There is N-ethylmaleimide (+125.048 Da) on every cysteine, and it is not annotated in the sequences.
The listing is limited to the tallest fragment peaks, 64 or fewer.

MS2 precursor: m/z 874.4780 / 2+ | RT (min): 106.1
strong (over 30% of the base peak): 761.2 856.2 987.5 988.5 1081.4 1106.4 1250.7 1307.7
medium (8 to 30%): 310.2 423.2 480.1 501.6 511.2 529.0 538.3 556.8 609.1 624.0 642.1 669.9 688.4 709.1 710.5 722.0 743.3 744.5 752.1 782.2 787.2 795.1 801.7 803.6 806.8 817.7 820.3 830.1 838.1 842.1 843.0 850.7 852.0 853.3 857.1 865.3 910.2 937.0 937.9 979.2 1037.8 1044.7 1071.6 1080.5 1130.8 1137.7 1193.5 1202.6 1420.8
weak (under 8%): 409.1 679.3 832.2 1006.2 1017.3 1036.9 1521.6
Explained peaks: 310.2: b3-H2O | 409.1: y3 | 423.2: b4-H2O | 480.1: b5-H2O | 538.3: y4 | 609.1: y5 | 642.1: b7 | 761.2: y15++ | 820.3: b9-H2O | 865.3: parent-H2O++ | 910.2: y8 | 1106.4: y10 | 1193.5: y11 | 1250.7: y12 | 1307.7: y13 | 1420.8: y14 | 1521.6: y15
Best match: LITIGGSPVSTLAEFDK (confidence 99%)
Mods: none
Formula: C79H130N18O26
Monoisotopic mass: 1746.9404 Da
Precursor error: +0.6 ppm
Bond coverage: 10 of 16
Neutral mass: 1746.941 Da
Order not shown by the fragments: P8-V9, S10-L12, F15-K17

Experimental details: The protease used was trypsin. Fragment spectra were generated by CID and measured on Orbitrap Fusion Lumos. Fragment tolerance: 0.5 m/z.